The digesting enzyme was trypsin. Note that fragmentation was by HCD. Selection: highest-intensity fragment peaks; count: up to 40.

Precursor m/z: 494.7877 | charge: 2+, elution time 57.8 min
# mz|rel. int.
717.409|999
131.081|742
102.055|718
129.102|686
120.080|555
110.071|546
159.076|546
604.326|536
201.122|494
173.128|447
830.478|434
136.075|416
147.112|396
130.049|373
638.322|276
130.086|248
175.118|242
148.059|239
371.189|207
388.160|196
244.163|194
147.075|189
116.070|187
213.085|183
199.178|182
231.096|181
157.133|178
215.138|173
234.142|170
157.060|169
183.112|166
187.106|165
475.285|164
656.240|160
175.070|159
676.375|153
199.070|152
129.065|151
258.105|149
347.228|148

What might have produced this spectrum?
SAILEQLSK [almost certain]

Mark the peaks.
y1 +K at 147.11, y2 +S at 234.14, y3 +L at 347.23, y4 +Q at 475.29, y5 +E at 604.33, y6 +L at 717.41, b2 +SA at 159.08, y1-18 at 129.10, y1-17 at 130.09, a2 at 131.08, a3 at 244.16, LEQ internal at 371.19, immonium E at 102.06

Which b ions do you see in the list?
b2.